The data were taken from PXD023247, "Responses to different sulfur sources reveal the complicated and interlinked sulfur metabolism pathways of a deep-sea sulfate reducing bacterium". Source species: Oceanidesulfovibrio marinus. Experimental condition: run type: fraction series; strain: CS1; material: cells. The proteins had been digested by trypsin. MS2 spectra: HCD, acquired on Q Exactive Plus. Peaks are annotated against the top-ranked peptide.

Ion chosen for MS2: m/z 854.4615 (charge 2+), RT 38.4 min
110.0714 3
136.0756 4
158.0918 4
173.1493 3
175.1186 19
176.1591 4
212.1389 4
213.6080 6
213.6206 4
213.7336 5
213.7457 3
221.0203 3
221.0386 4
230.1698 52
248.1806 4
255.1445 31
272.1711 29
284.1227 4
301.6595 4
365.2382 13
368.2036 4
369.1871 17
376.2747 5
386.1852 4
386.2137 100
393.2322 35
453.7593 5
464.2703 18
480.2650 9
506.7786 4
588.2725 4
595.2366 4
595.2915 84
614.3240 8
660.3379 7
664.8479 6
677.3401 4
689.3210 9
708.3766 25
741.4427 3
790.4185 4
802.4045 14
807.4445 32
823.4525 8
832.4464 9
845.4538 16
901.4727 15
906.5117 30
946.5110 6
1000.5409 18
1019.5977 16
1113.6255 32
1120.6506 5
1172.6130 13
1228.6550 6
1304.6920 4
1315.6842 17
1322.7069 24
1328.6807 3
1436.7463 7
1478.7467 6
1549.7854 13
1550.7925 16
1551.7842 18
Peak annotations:
y1 +R	175.1186
y2 +P	272.1711
y3 +N	386.2137
y5 +SD	588.2725
y6 +T	689.3210
y7 +L	802.4045
y8 +V	901.4727
y9 +V	1000.5409
y10 +I	1113.6255
y11 +D	1228.6550
y12 +S	1315.6842
b1 +(tmt)-Y	393.2322
b2 +S	480.2650
b3 +D	595.2915
b4 +I	708.3766
b5 +V	807.4445
b6 +V	906.5117
b7 +L	1019.5977
b8 +T	1120.6506
b10 +SD	1322.7069
b11 +N	1436.7463
y1-17	158.0918
y2-17	255.1445
y3-18	368.2036
y3-17	369.1871
b10-18	1304.6920
a1	365.2382
precursor-18(2+)	845.4538
immonium Y	136.0756
whole tag	230.1698
Top candidate: (tmt)-YSDIVVLTSDNPR
Est. probability: 99%
Mods: a TMT 6/10/11-plex tag on the N-terminus; Monoisotopic mass: 1706.9042 Da; Precursor mass error: +2.5 ppm; Precursor neutral mass: 1706.908 Da; Order not shown by the fragments: S9-D10